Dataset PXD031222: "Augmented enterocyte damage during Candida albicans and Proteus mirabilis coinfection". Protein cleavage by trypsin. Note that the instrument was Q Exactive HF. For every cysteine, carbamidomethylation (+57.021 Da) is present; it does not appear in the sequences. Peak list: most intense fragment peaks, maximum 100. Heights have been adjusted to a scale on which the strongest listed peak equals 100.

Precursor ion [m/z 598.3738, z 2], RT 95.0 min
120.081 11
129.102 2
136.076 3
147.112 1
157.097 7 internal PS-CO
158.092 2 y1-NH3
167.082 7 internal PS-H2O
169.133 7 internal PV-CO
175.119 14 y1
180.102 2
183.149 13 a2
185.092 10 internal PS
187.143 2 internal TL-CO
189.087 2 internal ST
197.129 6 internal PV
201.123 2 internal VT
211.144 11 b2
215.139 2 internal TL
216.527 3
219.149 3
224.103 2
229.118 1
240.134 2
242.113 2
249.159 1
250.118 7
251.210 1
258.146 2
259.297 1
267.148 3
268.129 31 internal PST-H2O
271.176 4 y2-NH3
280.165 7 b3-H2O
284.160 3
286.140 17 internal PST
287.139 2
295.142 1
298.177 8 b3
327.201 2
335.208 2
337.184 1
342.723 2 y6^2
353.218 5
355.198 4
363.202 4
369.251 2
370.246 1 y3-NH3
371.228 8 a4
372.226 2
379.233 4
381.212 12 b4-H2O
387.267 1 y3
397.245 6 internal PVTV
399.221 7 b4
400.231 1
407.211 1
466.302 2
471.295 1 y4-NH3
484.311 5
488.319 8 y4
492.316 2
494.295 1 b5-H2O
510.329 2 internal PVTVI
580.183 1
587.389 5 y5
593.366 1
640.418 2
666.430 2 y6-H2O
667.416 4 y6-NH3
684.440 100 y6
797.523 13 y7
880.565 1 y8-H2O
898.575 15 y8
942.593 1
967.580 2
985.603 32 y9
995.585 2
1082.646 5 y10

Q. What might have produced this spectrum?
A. LPSTLPVTVIR
Estimated confidence: 0.99

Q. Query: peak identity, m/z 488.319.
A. m/z 488.319 is due to y4, that is, the last 4 residues (TVIR), charge 1+.